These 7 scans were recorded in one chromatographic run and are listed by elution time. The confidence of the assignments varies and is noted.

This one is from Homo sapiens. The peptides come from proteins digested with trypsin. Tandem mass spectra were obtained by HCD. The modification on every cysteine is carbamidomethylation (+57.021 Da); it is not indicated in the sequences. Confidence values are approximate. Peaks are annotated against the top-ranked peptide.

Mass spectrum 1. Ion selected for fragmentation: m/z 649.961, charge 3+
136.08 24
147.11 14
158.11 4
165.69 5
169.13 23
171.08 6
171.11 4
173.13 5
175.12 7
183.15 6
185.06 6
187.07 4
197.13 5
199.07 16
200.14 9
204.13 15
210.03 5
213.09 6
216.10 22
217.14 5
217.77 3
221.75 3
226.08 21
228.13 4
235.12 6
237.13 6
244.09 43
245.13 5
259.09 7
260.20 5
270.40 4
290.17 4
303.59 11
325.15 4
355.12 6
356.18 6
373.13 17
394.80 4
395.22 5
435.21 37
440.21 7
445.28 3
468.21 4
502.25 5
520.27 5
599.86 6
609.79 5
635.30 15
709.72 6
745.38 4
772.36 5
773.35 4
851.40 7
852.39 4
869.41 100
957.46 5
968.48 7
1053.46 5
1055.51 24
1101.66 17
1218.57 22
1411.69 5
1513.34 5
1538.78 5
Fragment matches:
* 147.11 = y1 +K
* 204.13 = y2 +G
* 520.27 = y5 +STQ
* 635.30 = y6 +D
* 772.36 = y7 +H
* 869.41 = y8 +P
* 435.21 = y8++
* 968.48 = y9 +V
* 1055.51 = y10 +S
* 1218.57 = y11 +Y
* 609.79 = y11++
* 852.39 = y15++
* 244.09 = b2 +NE
* 373.13 = b3 +E
* 851.40 = y8-H2O
* 226.08 = b2-H2O
* 355.12 = b3-H2O
* 216.10 = a2
* 169.13 = int(VP-CO)
* 197.13 = int(VP)
* 200.14 = int(NI-CO)
* 228.13 = int(NI)
* 235.12 = int(PH)
* 259.09 = int(EE)
* 136.08 = immonium Y
Peptide candidates:
  NEEENIYSVPHDSTQGK as its M+1 isotope	0.85
PTMs: none
Molecular formula: C81H123N23O33
Explained intensity: 67%

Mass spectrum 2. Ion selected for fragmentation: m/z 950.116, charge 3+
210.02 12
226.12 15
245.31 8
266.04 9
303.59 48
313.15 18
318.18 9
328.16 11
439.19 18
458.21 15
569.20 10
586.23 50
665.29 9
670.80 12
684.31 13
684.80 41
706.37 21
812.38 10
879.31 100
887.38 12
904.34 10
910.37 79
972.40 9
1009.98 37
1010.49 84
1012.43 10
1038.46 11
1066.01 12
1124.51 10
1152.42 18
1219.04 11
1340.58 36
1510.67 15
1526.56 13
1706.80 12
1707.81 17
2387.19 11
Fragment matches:
* 318.18 = y3 +NGK
* 910.37 = y8
* 1038.46 = y9 +K
* 1340.58 = y12 +SQS
* 670.80 = y12++
* 1510.67 = y14 +AV
* 1706.80 = y16 +PV
* 1009.98 = y19++ +PQS
* 328.16 = b3 +QAQ
* 439.19 = b4-NH3
* 586.23 = b5-NH3
* 684.31 = b6-H2O
* 812.38 = b7-H2O
* 1124.51 = b10-H2O
* 313.15 = int(PQS)
* 1010.49 = y19++ M+1
* 1707.81 = y16 M+1
Peptide candidates:
  QAQQM(ox)VQPQSPVAVSQSKPGCYDNGK	0.90
PTMs: oxidation on M5
Molecular formula: C118H190N36O42S2
Explained intensity: 53%

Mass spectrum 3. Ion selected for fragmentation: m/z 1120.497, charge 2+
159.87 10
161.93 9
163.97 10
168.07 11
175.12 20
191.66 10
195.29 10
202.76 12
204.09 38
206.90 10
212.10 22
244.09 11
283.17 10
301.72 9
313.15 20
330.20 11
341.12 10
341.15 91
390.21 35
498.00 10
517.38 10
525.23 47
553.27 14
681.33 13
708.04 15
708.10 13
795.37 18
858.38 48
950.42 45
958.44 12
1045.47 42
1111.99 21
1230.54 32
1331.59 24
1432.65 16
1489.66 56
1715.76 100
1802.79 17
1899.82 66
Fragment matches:
* 175.12 = y1 +R
* 390.21 = y3 +SQ
* 553.27 = y4 +Y
* 681.33 = y5 +Q
* 795.37 = y6 +N
* 958.44 = y7 +Y
* 1045.47 = y8 +S
* 1230.54 = y10 +GQ
* 1331.59 = y11 +T
* 1432.65 = y12 +T
* 1489.66 = y13 +G
* 1715.76 = y15 +PE
* 858.38 = y15++
* 1802.79 = y16 +S
* 950.42 = y17++ +P
* 212.10 = b3 +PGG
* 341.15 = b4 +E
* 525.23 = b6 +PS
* 313.15 = a4
* 1111.99 = p-NH3++
* 244.09 = int(GGE)
Peptide candidates:
  PGGEPSPEGTTGQSYNQYSQR	0.99
PTMs: none
Molecular formula: C93H138N28O37
Explained intensity: 72%

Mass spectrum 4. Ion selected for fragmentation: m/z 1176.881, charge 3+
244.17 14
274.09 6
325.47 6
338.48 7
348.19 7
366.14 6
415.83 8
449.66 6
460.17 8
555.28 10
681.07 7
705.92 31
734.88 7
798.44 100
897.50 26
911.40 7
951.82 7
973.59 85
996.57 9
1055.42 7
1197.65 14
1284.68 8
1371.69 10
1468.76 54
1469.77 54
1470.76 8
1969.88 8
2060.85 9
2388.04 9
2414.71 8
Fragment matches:
* 244.17 = y2 +PK
* 798.44 = y7
* 897.50 = y8 +V
* 996.57 = y9 +V
* 1197.65 = y12 +GGS
* 1284.68 = y13 +S
* 1371.69 = y14 +S
* 1468.76 = y15 +P
* 734.88 = y15++
* 460.17 = b4
* 1055.42 = b9-NH3
* 555.28 = int(PTVQE)
* 1469.77 = y15 M+1
Peptide candidates:
  SENENQEQIEESKEQQEPSSGGSVVPTVQEPK as its M+1 isotope	0.65
  SENEN(deam)QEQIEESKEQQEPSSGGSVVPTVQEPK	0.05
  SENENQEQ(deam)IEESKEQQEPSSGGSVVPTVQEPK	0.05

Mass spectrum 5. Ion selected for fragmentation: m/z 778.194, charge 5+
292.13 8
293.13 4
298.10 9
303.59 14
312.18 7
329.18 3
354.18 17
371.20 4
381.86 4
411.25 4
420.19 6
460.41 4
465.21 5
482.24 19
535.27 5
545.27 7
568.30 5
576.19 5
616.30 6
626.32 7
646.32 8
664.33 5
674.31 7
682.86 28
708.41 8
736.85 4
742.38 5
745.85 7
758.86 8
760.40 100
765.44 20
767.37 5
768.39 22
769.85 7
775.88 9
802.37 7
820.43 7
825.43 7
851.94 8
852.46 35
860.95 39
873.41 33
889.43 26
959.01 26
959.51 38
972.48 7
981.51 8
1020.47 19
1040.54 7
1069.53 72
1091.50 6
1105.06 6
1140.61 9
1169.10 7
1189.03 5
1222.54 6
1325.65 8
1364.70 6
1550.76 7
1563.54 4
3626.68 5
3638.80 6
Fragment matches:
* 674.31 = y6
* 802.37 = y7 +Q
* 873.41 = y8 +A
* 972.48 = y9 +V
* 1069.53 = y10 +P
* 535.27 = y10++
* 1325.65 = y12 +QQ
* 1550.76 = y14 +PQ
* 775.88 = y14++
* 626.32 = b10++
* 682.86 = b11++ +I
* 825.43 = b14++ +PTS
* 860.95 = b15++ +A
* 959.01 = b17++ +PV
* 1040.54 = b18++ +Y
* 767.37 = y14-NH3++
* 959.51 = b8-H2O
* 851.94 = b15-H2O++
* 292.13 = int(YQ)
* 354.18 = int(QQP)
* 420.19 = int(YQQ)
* 482.24 = int(QQQP)
* 616.30 = int(PVYQQ)
* 646.32 = int(PVAQSY)
Peptide candidates:
  RPLEQQQPHHIPTSAPVYQQPQQQPVAQSYGGYK as its M+1 isotope	0.50
  RPLEQQQPHHIPTSAPVYQ(deam)QPQQQPVAQSYGGYK	0.35
  RPLEQQQPHHIPTSAPVYQQ(deam)PQQQPVAQSYGGYK	0.05

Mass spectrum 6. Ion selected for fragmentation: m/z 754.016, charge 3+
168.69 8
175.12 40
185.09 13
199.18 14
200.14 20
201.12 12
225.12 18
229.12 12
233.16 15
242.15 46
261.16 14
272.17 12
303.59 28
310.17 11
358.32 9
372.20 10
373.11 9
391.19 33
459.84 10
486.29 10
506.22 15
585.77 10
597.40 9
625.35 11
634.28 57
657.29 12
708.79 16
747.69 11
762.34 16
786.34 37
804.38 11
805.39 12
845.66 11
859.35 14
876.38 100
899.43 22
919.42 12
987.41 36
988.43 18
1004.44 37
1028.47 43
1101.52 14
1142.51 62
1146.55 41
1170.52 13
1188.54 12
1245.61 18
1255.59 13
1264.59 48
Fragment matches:
* 175.12 = y1 +R
* 391.19 = y3 +SE
* 506.22 = y4 +D
* 634.28 = y5 +Q
* 762.34 = y6 +Q
* 876.38 = y7 +N
* 1004.44 = y8 +Q
* 229.12 = b2 +LD
* 657.29 = b5 +YQH
* 786.34 = b6 +E
* 899.43 = b7 +I
* 1028.47 = b8 +E
* 1142.51 = b9 +N
* 1255.59 = b10 +L
* 859.35 = y7-NH3
* 987.41 = y8-NH3
* 804.38 = b13-H2O++
* 201.12 = a2
* 242.15 = int(LQ)
Peptide candidates:
  LDYQHEIENLQNQQDSER as its M+1 isotope	0.90
PTMs: none
Molecular formula: C93H143N29O37
Explained intensity: 57%

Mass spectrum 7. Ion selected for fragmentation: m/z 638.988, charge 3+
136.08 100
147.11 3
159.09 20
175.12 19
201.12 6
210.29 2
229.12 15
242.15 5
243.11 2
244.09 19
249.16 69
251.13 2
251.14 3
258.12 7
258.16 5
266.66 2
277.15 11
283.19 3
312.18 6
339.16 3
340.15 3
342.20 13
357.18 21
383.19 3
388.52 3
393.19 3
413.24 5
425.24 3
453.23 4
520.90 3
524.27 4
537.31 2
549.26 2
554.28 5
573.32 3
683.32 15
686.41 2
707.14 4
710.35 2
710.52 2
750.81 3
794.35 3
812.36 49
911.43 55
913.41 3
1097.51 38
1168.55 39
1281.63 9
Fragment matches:
* 175.12 = y1 +R
* 312.18 = y2 +H
* 554.28 = y4 +NQ
* 683.32 = y5 +E
* 812.36 = y6 +E
* 911.43 = y7 +V
* 1097.51 = y8 +W
* 549.26 = y8++
* 1168.55 = y9 +A
* 1281.63 = y10 +L
* 277.15 = b2 +YL
* 794.35 = y6-H2O
* 249.16 = a2
* 201.12 = int(DL-CO)
* 229.12 = int(DL)
* 242.15 = int(LQ)
* 244.09 = int(QD)
* 258.12 = int(AW)
* 342.20 = int(DLL)
* 357.18 = int(LQD)
* 413.24 = int(DLLA)
* 136.08 = immonium Y
* 159.09 = immonium W
Peptide candidates:
  YLQDLLAWVEENQHR as its M+1 isotope	0.90
PTMs: none
Molecular formula: C86H128N24O26
Explained intensity: 88%